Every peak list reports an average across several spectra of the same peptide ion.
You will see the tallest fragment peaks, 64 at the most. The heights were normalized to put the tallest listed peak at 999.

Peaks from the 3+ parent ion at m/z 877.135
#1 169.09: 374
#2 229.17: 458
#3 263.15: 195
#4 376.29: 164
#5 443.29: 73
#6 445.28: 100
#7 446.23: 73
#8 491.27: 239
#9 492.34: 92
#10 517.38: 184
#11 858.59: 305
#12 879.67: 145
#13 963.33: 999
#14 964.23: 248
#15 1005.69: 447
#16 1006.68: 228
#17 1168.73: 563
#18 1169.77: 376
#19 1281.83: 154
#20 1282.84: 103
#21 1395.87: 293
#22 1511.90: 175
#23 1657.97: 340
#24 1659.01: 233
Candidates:
  DLDFLTPAVFDNLYFVELTLRK | 90%
Modified residues: none; Formula: C125H189N27O35; Bond coverage: 10 of 21; Order not fixed by the main ion series: D1-L2, D3-F4, L5-T6, P7-V9, F10-D11, V16-L18, T19-K22
Assignments: {"b2": 229.17, "b4": 491.27, "b4 13C": 492.34, "y4": 517.38, "y7": 858.59, "y16++": 963.33, "y8": 1005.69, "y8 13C": 1006.68, "y9": 1168.73, "y9 13C": 1169.77, "y10": 1281.83, "y10 13C": 1282.84, "y11": 1395.87, "y13": 1657.97, "y13 13C": 1659.01}

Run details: Origin (species): Zea mays. The spectra were recorded with HCD fragmentation. Fragment masses are of low resolution, good to about 0.5 m/z.